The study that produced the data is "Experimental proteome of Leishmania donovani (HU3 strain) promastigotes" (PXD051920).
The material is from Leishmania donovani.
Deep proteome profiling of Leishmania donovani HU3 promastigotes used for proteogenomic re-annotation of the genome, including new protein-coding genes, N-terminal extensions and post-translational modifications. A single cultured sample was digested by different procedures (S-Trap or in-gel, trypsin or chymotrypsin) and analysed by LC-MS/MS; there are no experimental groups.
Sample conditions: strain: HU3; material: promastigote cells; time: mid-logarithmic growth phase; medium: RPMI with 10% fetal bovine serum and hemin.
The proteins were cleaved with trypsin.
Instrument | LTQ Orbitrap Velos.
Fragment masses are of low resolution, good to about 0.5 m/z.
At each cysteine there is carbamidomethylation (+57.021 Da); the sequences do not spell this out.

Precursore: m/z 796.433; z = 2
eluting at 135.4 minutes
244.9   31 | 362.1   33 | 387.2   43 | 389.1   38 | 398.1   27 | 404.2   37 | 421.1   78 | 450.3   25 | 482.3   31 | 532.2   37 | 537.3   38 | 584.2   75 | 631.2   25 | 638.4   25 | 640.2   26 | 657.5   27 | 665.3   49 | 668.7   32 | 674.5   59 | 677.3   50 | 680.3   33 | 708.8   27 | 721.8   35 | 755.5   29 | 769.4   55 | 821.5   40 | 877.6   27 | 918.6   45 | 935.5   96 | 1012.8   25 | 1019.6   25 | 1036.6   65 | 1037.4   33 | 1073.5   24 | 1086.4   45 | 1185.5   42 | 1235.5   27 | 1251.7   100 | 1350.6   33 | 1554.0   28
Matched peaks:
m/z 387.2: y3 +VLR
m/z 674.5: y6 +SEA
m/z 821.5: y7 +F
m/z 935.5: y8 +N
m/z 1036.6: y9 +T
m/z 1251.7: y12 +GSA
m/z 1350.6: y13 +V
m/z 398.1: b4
m/z 657.5: b7 +SAT
m/z 918.6: b9 +NF
m/z 1019.6: y9-NH3
m/z 640.2: b7-NH3
m/z 1037.4: y9 isotope
Ranked matches:
  QIVGSATNFSEAVLR (prob. 0.99)
Modifications: none
Formula: C69H114N20O23
Monoisotopic mass: 1590.8366 Da
Share of listed intensity explained: 38%
Bonds covered: 8 of 14
Order not shown by the fragments: Q1-I2, S5-A6, S10-A12, V13-R15